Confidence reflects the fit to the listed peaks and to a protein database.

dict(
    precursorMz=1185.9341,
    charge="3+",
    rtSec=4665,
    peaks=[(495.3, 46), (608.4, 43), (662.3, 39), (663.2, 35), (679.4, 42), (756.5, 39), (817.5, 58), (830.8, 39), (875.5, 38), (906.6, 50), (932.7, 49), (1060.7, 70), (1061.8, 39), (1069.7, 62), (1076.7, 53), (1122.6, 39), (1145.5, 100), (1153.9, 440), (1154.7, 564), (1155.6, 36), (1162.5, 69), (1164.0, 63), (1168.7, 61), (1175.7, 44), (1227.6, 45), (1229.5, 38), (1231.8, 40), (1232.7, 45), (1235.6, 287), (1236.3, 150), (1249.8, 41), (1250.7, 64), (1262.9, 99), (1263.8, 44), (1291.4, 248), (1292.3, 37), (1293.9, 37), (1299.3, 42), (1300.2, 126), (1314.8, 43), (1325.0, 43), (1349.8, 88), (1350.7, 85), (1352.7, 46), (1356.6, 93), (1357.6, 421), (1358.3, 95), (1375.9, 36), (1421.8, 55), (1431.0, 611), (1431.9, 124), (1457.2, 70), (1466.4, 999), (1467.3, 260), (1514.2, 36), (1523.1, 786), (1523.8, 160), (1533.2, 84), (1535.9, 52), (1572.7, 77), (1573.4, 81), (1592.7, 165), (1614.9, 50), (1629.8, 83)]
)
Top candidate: GLGANVIAFDQYPNSDLN[+0.9840]DILTYKDSLEDLLK
Posterior probability: 40%
Alternatives: GLGANVIAFDQYPN[+0.9840]SDLNDILTYKDSLEDLLK (40%)
Fragment annotation under the best match: 495.3 b6-NH3 | 608.4 b7-NH3 | 679.4 b8-NH3 | 817.5 y7 | 1145.5 y20-H2O^2+ or y20-NH3^2+ | 1153.9 y20^2+ | 1235.6 y21^2+ | 1249.8 b12 | 1357.6 y23^2+ | 1431.0 y24^2+ | 1466.4 y25^2+ | 1523.1 y26^2+ | 1592.7 b29^2+ | 1629.8 y28^2+

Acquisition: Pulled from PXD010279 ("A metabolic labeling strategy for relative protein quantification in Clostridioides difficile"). Source species: Clostridioides difficile 630. Sample details: strain: 630Δerm; material: cells; extract: cytosolic protein fraction; medium: brain heart infusion (BHI) complex medium; time: late exponential phase; internal standard: 15N-labelled cells grown on 15N-CDCM. The protein sample was treated with trypsin for digestion. These are CID spectra acquired on LTQ Orbitrap Velos. Fragment masses are of low resolution, good to about 0.5 m/z.